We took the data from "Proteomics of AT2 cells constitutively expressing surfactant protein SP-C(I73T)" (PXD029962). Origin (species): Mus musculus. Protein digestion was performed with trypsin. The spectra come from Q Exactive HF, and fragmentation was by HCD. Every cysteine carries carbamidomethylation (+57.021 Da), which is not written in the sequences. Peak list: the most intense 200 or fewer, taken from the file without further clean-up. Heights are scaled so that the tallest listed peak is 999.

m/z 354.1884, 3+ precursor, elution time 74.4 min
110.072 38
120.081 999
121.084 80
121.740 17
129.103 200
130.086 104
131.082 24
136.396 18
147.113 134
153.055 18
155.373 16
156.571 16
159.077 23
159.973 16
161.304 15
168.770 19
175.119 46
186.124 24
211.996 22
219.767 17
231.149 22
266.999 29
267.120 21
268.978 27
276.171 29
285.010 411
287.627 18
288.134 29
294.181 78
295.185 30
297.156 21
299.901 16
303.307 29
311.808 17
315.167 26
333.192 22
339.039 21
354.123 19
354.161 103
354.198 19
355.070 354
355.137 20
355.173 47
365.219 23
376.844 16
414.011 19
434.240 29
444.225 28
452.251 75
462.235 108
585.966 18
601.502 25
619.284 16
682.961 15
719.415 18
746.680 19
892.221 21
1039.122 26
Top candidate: KGEFFSAFK
P(correct): 99%
Modified residues: none
Formula: C52H73N11O13
Calculated mass: 1059.5389 Da
Share of listed intensity explained: 55%
Cleavages seen: 7 of 8
Protein match: Xanthine dehydrogenase/oxidase (Xdh, Q00519)
Residues: 416-424
Taxon: Mus musculus
Neutral mass: 1059.543 Da
Fragment assignments:
* 120.081 = immonium F
* 129.103 = y1-18
* 147.113 = y1
* 462.235 = b4
* 130.086 = y1-17
* 121.084 = immonium F M+1
* 294.181 = y2
* 452.251 = y4
* 295.185 = y2 M+1
* 434.240 = y4-18
* 276.171 = y2-18
* 444.225 = b4-18
* 315.167 = b3
* 186.124 = b2
* 131.082 = int(SA-28)
* 365.219 = y3
* 159.077 = int(SA)
* 297.156 = b3-18